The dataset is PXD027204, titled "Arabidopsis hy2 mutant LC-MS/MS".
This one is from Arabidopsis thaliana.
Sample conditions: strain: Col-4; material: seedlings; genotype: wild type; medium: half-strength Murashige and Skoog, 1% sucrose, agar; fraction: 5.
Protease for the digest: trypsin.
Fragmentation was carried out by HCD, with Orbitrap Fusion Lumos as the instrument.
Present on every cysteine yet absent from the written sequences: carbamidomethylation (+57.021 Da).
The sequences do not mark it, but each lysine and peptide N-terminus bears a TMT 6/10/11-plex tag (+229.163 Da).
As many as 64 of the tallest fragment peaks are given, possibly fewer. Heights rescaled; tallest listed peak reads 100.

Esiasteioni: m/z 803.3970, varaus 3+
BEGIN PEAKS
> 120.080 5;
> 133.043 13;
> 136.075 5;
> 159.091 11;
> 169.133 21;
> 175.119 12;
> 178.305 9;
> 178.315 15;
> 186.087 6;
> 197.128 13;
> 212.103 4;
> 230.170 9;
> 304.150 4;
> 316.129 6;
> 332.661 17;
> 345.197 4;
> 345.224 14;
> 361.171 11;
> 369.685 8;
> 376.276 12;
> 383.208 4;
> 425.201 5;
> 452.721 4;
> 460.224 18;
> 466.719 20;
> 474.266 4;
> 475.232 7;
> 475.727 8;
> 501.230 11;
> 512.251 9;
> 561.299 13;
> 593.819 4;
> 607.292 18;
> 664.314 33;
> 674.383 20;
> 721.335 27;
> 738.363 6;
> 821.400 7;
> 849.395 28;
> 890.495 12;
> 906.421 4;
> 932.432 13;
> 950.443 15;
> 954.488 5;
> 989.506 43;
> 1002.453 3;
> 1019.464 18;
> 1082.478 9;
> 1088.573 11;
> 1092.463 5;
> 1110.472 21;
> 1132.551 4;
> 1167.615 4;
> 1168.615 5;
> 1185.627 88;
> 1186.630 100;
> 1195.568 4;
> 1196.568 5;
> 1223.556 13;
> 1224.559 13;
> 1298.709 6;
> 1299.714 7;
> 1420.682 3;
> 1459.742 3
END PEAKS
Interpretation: DDFGGQTCLPVWELSEGIR
Certainty: high, 99%
Monoisotopic mass: 2407.1681 Da
Error: +0.4 ppm
Matched intensity: 77%
Cleavages seen: 16 of 18
Neutral mass: 2407.169 Da
Marked peaks: imm. F 120.080; imm. C(cam) 133.043; imm. W 159.091; internal PV-CO 169.133; y1 175.119; internal GQ 186.087; internal PV 197.128; intact tag 230.170; internal WE 316.129; b1 345.197; y3 345.224; internal PVW 383.208; b2 460.224; y4 474.266; internal PVWE 512.251; y5 561.299; b3 607.292; b4 664.314; y6 674.383; b5 721.335; a6 821.400; b6 849.395; b7-H2O 932.432; b7 950.443; y8 989.506; a8 1082.478; y9 1088.573; b8-H2O 1092.463; b8 1110.472; y10-H2O 1167.615; y10-H2O M+1 1168.615; y10 1185.627; y10 M+1 1186.630; a9 1195.568; a9 M+1 1196.568; b9 1223.556; b9 M+1 1224.559; y11 1298.709; y11 M+1 1299.714